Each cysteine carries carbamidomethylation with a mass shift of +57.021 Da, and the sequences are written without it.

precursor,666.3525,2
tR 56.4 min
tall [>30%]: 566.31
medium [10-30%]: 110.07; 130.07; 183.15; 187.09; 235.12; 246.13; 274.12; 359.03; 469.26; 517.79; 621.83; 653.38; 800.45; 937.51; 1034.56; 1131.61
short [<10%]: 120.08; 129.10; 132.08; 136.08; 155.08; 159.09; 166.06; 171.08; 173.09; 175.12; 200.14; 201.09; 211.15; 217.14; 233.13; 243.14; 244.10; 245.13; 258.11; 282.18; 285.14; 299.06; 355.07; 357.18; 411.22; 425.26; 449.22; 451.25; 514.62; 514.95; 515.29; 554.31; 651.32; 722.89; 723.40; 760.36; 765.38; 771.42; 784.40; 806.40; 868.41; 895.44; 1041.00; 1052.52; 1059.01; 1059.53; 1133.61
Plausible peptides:
1. AEPPHFVEHIR (99%)
Modified residues: none; Monoisotopic mass: 1330.6782 Da; Explained intensity: 53%; Species: Homo sapiens; Stretches of unproven order: A1-E2, H9-I10
Fragment matches:
imm. H 110.07
imm. F 120.08
a2 173.09
y1 175.12
b2 201.09
internal PH 235.12
internal HF 285.14
y3 425.26
y7^2+ 469.26
y8^2+ 517.79
y4 554.31
y9^2+ 566.31
y10-18^2+ 621.83
y5 653.38
y6 800.45
y7 937.51
y8 1034.56
y9 1131.61

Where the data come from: The biological material was derived from Homo sapiens. The method of fragmentation was HCD.